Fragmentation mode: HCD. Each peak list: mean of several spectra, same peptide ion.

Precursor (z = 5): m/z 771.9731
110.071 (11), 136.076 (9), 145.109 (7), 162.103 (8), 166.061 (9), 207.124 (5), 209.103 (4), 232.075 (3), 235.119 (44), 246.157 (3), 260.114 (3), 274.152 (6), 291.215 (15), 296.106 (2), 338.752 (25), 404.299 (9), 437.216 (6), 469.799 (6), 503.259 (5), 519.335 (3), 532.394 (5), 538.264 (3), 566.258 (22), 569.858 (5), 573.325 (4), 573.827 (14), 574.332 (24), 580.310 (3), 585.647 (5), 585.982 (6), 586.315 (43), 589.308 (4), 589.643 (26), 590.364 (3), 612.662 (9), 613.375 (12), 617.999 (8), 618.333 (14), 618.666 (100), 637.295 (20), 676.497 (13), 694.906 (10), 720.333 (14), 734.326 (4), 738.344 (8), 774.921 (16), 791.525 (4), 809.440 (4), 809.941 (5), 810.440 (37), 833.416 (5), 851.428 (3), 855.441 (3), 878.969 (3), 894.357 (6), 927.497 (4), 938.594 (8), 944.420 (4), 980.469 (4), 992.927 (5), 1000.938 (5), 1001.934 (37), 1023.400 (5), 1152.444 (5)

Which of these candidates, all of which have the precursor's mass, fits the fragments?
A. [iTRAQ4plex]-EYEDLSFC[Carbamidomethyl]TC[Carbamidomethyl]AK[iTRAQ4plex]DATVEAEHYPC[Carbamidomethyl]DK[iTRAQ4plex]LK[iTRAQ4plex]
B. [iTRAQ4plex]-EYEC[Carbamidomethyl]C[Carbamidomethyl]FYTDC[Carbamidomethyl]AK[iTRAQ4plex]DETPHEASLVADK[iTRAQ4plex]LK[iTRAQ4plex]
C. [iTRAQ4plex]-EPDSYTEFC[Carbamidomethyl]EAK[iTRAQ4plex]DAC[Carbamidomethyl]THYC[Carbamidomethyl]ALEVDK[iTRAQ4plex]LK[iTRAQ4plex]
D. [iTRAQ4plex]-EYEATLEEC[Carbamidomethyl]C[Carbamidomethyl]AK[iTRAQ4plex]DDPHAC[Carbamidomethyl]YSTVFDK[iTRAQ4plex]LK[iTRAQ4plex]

The peptide is [iTRAQ4plex]-EYEATLEEC[Carbamidomethyl]C[Carbamidomethyl]AK[iTRAQ4plex]DDPHAC[Carbamidomethyl]YSTVFDK[iTRAQ4plex]LK[iTRAQ4plex] (D). Matched b and y ions: 9 for A, 8 for B, 6 for C and 26 for D.

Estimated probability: 99%
Ions assigned: immonium H 110.07 | immonium Y 136.08 | cleaved tag 145.11 | int(PH-CO) 207.12 | int(HA) 209.10 | int(C[Carbamidomethyl]A) 232.08 | int(PH) 235.12 | a1 246.16 | b1 274.15 | y1 291.22 | y3++ 338.75 | y2 404.30 | b2 437.22 | y5++ 469.80 | int(K[iTRAQ4plex]DD) 503.26 | y6++ 519.34 | a3 538.26 | b3 566.26 | y7++ 569.86 | y12+++ 586.32 | y8++ 613.38 | y13+++ 618.67 | b4 637.30 | y3 676.50 | y9++ 694.91 | b5-H2O 720.33 | b5 738.34 | y10++ 774.92 | y4 791.53 | y11++ 810.44 | b6-H2O 833.42 | b6 851.43 | y12++ 878.97 | y13++ 927.50 | y5 938.59 | b13++ 944.42 | b7 980.47 | b14-H2O++ 992.93 | b14++ 1001.93